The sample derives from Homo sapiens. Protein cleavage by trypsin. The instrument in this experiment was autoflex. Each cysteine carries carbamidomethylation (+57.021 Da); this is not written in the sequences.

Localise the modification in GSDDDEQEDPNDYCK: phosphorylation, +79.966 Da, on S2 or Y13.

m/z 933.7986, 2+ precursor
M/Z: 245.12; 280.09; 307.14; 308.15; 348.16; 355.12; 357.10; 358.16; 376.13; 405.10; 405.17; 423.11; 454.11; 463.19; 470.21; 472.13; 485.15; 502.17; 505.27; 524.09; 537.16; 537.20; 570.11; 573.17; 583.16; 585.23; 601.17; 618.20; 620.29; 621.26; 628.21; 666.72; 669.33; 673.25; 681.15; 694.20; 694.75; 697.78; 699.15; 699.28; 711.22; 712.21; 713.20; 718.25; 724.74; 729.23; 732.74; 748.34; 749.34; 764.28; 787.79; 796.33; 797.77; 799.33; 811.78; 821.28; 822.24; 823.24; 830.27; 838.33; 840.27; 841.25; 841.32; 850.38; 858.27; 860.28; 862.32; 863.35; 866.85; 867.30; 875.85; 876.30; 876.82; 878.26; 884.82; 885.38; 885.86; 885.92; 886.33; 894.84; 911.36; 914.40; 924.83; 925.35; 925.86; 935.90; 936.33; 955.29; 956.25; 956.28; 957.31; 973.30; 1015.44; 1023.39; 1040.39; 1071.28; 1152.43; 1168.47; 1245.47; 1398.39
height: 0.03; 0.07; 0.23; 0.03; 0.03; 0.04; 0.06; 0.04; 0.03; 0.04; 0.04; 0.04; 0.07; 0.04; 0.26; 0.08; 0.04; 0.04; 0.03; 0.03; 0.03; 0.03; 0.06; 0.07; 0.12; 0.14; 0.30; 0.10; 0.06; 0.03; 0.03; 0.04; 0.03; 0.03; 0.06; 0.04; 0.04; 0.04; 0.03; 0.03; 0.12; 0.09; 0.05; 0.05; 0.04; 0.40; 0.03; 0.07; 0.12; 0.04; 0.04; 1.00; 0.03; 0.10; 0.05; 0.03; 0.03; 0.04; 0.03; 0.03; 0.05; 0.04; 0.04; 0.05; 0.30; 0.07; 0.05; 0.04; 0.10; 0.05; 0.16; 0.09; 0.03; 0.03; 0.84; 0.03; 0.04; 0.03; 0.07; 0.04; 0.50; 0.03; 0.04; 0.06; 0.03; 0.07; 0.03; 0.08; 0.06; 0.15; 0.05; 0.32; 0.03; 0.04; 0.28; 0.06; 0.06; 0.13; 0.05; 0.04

The modification sits at S2, so the peptide is GS[Phospho]DDDEQEDPNDYCK. y6 at 796.33, y7 at 911.36 and y8 at 1040.39: consistent with S2, not with Y13.

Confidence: secure, 99%
Peak annotations:
796.33: y6
884.82: parent-H3PO4++
911.36: y7
729.23: b7-H3PO4
973.30: b9-H3PO4
858.27: b8-H3PO4
601.17: b6-H3PO4
1040.39: y8
470.21: y3
307.14: y2
585.23: y4
1168.47: y9
472.13: b5-H3PO4
357.10: b4-H3PO4
1071.28: b9
570.11: b5
956.25: b8
681.15: b6-H2O
1023.39: y8-NH3
764.28: y12++
699.15: b6
699.28: y5